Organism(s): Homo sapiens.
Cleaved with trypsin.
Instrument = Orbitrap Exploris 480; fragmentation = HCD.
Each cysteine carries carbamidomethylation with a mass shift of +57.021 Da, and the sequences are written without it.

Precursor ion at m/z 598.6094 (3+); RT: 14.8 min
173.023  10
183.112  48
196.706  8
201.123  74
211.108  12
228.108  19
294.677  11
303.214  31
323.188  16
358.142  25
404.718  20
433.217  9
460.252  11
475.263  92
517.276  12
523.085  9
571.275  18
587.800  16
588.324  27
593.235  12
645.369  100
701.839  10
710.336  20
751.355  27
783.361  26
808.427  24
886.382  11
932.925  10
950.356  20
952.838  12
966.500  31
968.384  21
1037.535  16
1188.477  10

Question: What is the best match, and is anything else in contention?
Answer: EVM[+15.9949]EDHAGTYGLGDRK
Estimated confidence: 99%

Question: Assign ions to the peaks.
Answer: 201.12 -> a2; 211.11 -> b2-H2O; 294.68 -> y5^2; 303.21 -> y2; 323.19 -> y6^2; 358.14 -> b3-H2O; 404.72 -> y7^2; 475.26 -> y4; 587.80 -> y11^2; 645.37 -> y6; 751.36 -> y14-CH4SO^2; 783.36 -> y14^2; 808.43 -> y7; 966.50 -> y9; 968.38 -> b9-H2O; 1037.54 -> y10; 1188.48 -> b11-H2O